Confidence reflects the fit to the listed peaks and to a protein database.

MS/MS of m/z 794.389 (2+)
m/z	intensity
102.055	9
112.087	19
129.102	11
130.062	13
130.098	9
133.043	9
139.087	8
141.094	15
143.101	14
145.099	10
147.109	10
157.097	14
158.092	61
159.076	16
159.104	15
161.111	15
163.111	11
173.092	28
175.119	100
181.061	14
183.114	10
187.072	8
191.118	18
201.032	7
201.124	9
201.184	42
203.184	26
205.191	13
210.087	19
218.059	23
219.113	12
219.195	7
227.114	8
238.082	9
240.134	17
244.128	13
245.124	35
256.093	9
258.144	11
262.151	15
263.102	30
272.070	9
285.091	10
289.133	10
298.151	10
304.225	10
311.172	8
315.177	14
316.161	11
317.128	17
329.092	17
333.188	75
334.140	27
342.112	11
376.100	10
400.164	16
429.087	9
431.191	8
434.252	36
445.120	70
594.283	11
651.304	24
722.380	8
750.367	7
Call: [iTRAQ8plex]-EC[Carbamidomethyl]GVTAAFDASR - 0.99
Mods: an iTRAQ 8-plex tag on the N-terminus and carbamidomethylation on C2 | Chemical formula: C59[13C]7H106N19[15N]O23S | Share of listed intensity explained: 45% | Bond coverage: 7 of 11 | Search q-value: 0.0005 | Order not shown by the fragments: T5-D9
Annotation:
y1	175.119
y2	262.151
y3	333.188
b1	434.252
b2	594.283
b3	651.304
b4	750.367
y1-NH3	158.092
y2-NH3	245.124
y3-H2O	315.177
y3-NH3	316.161
y4-NH3	431.191
a4	722.380
GVT-H2O internal	240.134
TAA internal	244.128
GVT internal	258.144
C[Carbamidomethyl]GV internal	317.128
AFD internal	334.140
immonium E	102.055
immonium R-NH3	112.087
immonium C(cam)	133.043

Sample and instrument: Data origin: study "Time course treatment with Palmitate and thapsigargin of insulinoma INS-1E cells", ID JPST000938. organism=Rattus rattus. Sample conditions: material: INS-1E insulinoma cells; strain: INS-1E. enzyme=trypsin. Spectra were acquired by HCD fragmentation; the instrument was LTQ Orbitrap Velos.